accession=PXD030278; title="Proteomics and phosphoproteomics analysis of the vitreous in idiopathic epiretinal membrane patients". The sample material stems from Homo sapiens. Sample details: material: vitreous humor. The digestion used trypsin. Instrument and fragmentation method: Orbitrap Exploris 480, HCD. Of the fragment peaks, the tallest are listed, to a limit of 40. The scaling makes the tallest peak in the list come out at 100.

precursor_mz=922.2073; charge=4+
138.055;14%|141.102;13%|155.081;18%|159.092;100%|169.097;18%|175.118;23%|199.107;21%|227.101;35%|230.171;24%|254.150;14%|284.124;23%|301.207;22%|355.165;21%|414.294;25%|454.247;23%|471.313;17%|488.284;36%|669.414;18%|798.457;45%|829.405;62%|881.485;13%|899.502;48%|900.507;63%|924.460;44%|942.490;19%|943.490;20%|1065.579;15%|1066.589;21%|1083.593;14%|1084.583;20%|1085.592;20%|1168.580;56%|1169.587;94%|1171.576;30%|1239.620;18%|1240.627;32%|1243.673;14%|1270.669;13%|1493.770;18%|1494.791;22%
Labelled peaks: internal PA-CO = 141.10 | internal GP = 155.08 | imm(W) = 159.09 | internal PA = 169.10 | y1 = 175.12 | internal PT = 199.11 | internal PE = 227.10 | intact tag = 230.17 | internal PGV = 254.15 | internal APD = 284.12 | b1 = 301.21 | b2 = 414.29 | b3 = 471.31 | y4 = 488.28 | b5 = 669.41 | b6 = 798.46 | y7 = 829.41 | b7-H2O = 881.49 | b7 = 899.50 | y8 = 942.49 | y8 isotope = 943.49 | b9-H2O = 1065.58 | b9 = 1083.59 | y10 = 1168.58 | y11 = 1239.62
Rank 1: [+229.1629]-AIGPTETPSWPAPDAAAEDSPGVAPELPEDEAIR
Confidence: 90%
PTMs: a TMT 6/10/11-plex tag on the N-terminus | Elemental formula: C159[13C]4H250N39[15N]O57 | Theoretical neutral mass: 3684.7998 Da | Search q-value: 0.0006 | Protein match: Retinol-binding protein 3 (RBP3, P10745) | Taxon: Homo sapiens | Observed mass: 3684.800 Da